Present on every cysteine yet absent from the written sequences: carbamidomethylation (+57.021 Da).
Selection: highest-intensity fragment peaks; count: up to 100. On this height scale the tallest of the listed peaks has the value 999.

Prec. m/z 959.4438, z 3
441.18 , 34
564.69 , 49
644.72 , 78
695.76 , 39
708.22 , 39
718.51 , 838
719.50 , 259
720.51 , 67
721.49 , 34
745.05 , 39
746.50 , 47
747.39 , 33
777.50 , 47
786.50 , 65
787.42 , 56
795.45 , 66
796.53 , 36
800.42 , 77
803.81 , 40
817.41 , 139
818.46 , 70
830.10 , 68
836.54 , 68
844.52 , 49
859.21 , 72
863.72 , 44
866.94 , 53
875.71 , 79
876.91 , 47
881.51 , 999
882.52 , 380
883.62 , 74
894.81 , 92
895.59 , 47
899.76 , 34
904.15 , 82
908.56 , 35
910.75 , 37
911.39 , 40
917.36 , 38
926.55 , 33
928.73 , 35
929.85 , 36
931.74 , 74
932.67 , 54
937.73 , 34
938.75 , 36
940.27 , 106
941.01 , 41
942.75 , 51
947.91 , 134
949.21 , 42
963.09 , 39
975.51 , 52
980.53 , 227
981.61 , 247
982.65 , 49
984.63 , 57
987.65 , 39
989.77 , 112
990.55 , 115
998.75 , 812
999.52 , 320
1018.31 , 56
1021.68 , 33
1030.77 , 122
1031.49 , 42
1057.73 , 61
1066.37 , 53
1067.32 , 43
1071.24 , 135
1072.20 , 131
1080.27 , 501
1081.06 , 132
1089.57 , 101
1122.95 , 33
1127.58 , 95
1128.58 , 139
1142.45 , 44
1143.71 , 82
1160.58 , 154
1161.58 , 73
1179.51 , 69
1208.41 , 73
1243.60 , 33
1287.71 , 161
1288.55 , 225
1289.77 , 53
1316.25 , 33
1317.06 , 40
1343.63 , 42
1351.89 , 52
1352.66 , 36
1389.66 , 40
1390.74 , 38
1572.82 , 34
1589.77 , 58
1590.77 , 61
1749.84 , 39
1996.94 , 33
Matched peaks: 718.51 is y6 | 881.51 is y7 | 980.53 is y8 | 1127.58 is y9 | 1287.71 is y10 | 859.21 is y15(2+) | 894.81 is y16(2+) | 1030.77 is y20(2+) | 1208.41 is y24(2+) | 1243.60 is y25(2+) | 746.50 is b6 | 817.41 is b7 | 1089.57 is b11 | 1160.58 is b12 | 1288.55 is b14 | 1389.66 is b15 | 1589.77 is b17 | 1749.84 is b18 | 998.75 is b20(2+) | 1080.27 is b21(2+) | 1128.58 is b22(2+) | 1316.25 is b25(2+) | 800.42 is b7-NH3 | 989.77 is b20-H2O(2+) | 1071.24 is b21-H2O(2+) | 719.50 is y6 13C | 818.46 is b7 13C | 882.52 is y7 13C | 1161.58 is b12 13C | 1390.74 is b15 13C | 1590.77 is b17 13C
Rank 1: Y[+79.9663]FAGNLASGGAAGATSLCFVYPLDFAR, 99%
PTMs: phosphorylation on Y1 | Molecular formula: C128H187N32O40PS | Precursor error: +1.9 ppm | Share of listed intensity explained: 60% | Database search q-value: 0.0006 | Order taken from the database: Y1-F2, G4-L6, S8-A11, G13-A14, S16-L17, L23-F25, A26-R27

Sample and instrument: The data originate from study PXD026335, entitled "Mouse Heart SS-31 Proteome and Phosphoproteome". The analysed material came from Mus musculus. Conditions of this sample: material: heart; extract: phosphopeptide enrichment (Fe-IMAC); method: LTQ Orbitrap Velos, CID ion trap MS/MS. Protease for the digest: trypsin. Fragmentation method: CID. Low-resolution MS/MS; allow 0.5 m/z on fragment masses.